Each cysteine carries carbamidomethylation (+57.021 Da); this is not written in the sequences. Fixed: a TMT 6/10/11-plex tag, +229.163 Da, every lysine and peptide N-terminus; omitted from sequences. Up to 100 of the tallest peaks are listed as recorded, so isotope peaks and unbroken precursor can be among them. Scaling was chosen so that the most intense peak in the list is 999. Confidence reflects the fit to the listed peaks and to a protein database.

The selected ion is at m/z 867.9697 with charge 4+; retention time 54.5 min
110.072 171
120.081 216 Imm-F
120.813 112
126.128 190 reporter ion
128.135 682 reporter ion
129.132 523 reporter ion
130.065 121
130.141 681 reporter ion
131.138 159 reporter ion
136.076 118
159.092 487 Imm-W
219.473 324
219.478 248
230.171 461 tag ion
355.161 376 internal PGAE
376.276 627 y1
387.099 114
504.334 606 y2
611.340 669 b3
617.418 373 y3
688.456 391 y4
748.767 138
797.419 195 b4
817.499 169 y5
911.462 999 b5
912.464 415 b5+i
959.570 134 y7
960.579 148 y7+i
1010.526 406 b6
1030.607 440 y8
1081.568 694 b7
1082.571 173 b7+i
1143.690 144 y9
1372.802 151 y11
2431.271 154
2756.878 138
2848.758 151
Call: SFFWNVAPGAESAVASFVTQLAAAEALQK - near certain, 99%
Modifications: only the fixed ones; Chemical formula: C155[13C]8H248N36[15N]2O45; Theoretical neutral mass: 3467.8495 Da; Intensity explained: 85%; Backbone bonds with an ion: 14 of 28; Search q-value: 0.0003; Protein's organism: Homo sapiens

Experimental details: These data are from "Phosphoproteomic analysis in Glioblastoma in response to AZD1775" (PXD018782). Organism: Homo sapiens. Digestion enzyme: trypsin. Acquired with HCD fragmentation.